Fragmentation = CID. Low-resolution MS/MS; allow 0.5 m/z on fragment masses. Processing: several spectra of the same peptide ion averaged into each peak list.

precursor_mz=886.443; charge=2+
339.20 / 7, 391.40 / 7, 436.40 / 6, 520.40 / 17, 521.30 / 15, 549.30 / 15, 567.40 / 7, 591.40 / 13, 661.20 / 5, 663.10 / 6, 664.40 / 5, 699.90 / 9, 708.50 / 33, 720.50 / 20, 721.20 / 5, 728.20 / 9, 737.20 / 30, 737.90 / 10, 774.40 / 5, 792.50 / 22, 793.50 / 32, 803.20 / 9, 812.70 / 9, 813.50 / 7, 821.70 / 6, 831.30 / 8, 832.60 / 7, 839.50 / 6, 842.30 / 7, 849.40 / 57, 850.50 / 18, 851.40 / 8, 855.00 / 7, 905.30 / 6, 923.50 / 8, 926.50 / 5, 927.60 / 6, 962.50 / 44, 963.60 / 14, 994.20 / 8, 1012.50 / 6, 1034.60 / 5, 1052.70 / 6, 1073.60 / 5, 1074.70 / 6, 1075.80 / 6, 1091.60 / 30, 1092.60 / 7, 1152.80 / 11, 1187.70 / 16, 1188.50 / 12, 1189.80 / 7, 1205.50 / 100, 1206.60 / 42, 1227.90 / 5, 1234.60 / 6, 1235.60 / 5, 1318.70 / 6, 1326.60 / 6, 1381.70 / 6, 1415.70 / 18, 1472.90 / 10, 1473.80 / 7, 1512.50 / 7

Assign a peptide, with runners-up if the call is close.
1. EGLGPINEIEEAEMLK | high

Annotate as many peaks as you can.
1205.50 (y10), 849.40 (y7), 962.50 (y8), 1206.60 (y10 13C), 708.50 (y12²⁺), 793.50 (y14²⁺), 1091.60 (y9), 737.20 (y13²⁺), 792.50 (b8-H2O), 720.50 (y6), 850.50 (y7 13C), 1415.70 (y12), 520.40 (y4), 1187.70 (y10-H2O), 549.30 (b6-H2O), 963.60 (y8 13C), 591.40 (y5), 1188.50 (y10-H2O 13C), 1472.90 (y13), 728.20 (y13-H2O²⁺), 923.50 (b9), 339.20 (b4-H2O), 1092.60 (y9 13C), 391.40 (y3), 1473.80 (y13 13C), 567.40 (b6), 436.40 (b5-H2O), 1052.70 (b10), 1234.60 (b12-H2O), 1381.70 (b13), 1074.70 (y9-NH3), 1318.70 (y11), 1034.60 (b10-H2O), 664.40 (b7-NH3), 1073.60 (y9-H2O)

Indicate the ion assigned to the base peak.
mz=1205.50; ion=y10; description=the last 10 residues (NEIEEAEMLK), charge 1+

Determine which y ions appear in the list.
y3, y4, y5, y6, y7, y8, y9, y10, y11, y12, y13 and y14.

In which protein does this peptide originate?
Putative glutathione S-transferase C460.02c (SPBC460.02c, B5BP46), residues 83 to 98.

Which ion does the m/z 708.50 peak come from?
The peak at m/z 708.50 is y12²⁺: the last 12 residues (PINEIEEAEMLK), charge 2+.